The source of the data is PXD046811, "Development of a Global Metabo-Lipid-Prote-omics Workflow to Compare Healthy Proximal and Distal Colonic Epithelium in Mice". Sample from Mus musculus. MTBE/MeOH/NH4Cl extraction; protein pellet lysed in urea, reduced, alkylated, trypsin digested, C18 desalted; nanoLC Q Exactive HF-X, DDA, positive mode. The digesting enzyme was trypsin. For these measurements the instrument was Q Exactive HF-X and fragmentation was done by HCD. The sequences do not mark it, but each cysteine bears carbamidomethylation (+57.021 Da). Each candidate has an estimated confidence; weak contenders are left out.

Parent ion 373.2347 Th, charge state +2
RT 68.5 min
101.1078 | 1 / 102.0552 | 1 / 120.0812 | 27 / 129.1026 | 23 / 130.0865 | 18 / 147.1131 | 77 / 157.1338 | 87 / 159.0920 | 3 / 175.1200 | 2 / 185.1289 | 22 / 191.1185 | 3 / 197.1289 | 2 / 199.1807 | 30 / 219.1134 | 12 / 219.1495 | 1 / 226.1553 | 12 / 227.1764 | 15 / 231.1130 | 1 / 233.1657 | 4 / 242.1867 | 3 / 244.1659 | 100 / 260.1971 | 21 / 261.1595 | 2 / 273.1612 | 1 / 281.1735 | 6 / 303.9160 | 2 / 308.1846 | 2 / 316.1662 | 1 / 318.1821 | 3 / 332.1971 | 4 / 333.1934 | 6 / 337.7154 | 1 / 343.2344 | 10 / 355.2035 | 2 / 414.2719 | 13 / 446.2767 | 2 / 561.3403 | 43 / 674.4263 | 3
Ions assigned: [(147.1131, "y1 +K"), (244.1659, "y2 +P"), (343.2344, "y3 +V"), (414.2719, "y4 +A"), (561.3403, "y5 +F"), (281.1735, "y5(2+)"), (674.4263, "y6 +L"), (337.7154, "y6(2+)"), (185.1289, "b2 +AL"), (332.1971, "b3 +F"), (129.1026, "y1-H2O"), (130.0865, "y1-NH3"), (226.1553, "y2-H2O"), (157.1338, "a2"), (191.1185, "int FA-CO"), (197.1289, "int VP"), (219.1134, "int FA"), (233.1657, "int LF-CO"), (261.1595, "int LF"), (318.1821, "int FAV"), (101.1078, "Imm-K"), (120.0812, "Imm-F")]
Match: ALFAVPK
Posterior probability: 0.99
Close rivals: none
Modified residues: none | Calculated monoisotopic mass: 744.4534 Da | Error: +1.9 ppm | Matched intensity: 84% | Source protein: Cleavage and polyadenylation specificity factor subunit 5 (Nudt21, Q9CQF3) | Protein's organism: Mus musculus | Order taken from the database: none